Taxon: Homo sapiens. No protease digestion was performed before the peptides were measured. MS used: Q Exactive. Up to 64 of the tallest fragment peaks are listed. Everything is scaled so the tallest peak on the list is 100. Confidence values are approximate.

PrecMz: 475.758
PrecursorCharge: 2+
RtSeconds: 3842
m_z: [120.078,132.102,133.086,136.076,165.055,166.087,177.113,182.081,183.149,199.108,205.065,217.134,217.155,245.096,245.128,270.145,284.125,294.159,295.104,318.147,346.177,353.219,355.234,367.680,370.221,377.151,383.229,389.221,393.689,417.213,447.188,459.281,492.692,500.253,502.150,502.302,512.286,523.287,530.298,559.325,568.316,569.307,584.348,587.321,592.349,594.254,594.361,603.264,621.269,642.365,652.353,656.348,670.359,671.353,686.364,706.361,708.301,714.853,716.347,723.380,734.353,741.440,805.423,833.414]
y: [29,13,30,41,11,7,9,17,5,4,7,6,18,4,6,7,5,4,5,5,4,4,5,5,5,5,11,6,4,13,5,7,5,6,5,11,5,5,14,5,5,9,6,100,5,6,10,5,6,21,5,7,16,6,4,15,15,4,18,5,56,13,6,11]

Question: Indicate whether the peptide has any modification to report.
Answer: Affirmative: oxidation on M7.

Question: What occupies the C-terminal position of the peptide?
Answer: V, valine.

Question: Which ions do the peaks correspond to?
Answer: 217.134 a2 | 217.155 y2 | 245.128 b2 | 270.145 int(PTA) | 318.147 int(IGM(ox)) | 346.177 b3 | 383.229 int(PTAI) | 389.221 a4 | 417.213 b4 | 502.302 a5 | 512.286 b5-H2O | 530.298 b5 | 559.325 a6 | 569.307 b6-H2O | 587.321 b6 | 670.359 b7-CH4SO | 706.361 a7 | 716.347 b7-H2O | 734.353 b7 | 805.423 a8 | 833.414 b8

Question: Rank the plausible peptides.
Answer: FPTAIGM(ox)VV
Est. probability: 95%

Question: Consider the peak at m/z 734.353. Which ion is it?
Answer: m/z 734.353: b7, the first 7 residues (FPTAIGM), charge 1+.